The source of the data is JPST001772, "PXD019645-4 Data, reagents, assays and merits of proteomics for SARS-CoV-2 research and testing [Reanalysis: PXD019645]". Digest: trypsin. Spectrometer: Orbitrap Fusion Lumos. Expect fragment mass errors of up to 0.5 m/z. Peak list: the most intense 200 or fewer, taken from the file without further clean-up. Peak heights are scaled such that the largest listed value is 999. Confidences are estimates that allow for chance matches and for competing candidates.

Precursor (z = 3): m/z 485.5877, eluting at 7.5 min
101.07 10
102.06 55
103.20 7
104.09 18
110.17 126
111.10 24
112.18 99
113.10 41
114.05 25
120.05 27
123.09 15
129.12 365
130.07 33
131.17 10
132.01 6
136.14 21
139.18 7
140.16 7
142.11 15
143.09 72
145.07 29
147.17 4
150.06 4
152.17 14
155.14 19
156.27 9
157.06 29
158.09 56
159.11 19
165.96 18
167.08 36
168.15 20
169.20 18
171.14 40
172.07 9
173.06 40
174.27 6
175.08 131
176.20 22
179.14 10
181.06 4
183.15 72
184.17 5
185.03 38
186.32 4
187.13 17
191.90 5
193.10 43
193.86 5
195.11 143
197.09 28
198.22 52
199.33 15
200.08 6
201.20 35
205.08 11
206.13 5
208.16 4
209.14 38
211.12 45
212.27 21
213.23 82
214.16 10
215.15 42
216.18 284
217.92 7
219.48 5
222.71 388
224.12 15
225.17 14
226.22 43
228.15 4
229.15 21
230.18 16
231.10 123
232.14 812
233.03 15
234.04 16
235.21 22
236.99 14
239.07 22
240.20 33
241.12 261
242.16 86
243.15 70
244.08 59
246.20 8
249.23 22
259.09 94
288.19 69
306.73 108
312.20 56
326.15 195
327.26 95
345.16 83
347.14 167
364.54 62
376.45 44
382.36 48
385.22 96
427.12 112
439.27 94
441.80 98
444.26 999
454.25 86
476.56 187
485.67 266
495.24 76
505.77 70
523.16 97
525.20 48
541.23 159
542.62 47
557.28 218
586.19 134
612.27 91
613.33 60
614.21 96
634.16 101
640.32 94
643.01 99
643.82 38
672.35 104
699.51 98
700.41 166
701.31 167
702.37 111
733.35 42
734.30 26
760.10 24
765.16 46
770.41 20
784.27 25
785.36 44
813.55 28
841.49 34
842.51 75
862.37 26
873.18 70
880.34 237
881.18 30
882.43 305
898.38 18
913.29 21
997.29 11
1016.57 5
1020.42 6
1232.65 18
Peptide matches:
  EEVSKPLDIPDGR	99%
Formula: C62H103N17O23
Theoretical neutral mass: 1453.7413 Da
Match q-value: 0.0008
Measured neutral mass: 1453.741 Da
Explained peaks: 175.08 (y1 +R); 232.14 (y2 +G); 347.14 (y3 +D); 444.26 (y4 +P); 222.71 (y4(2+)); 557.28 (y5 +I); 672.35 (y6 +D); 785.36 (y7 +L); 882.43 (y8 +P); 441.80 (y8(2+)); 505.77 (y9(2+) +K); 259.09 (b2 +EE); 612.27 (b11(2+)); 157.06 (y1-H2O); 158.09 (y1-NH3); 241.12 (b2-H2O); 102.06 (a1); 231.10 (a2); 427.12 (b4-H2O or y4-NH3)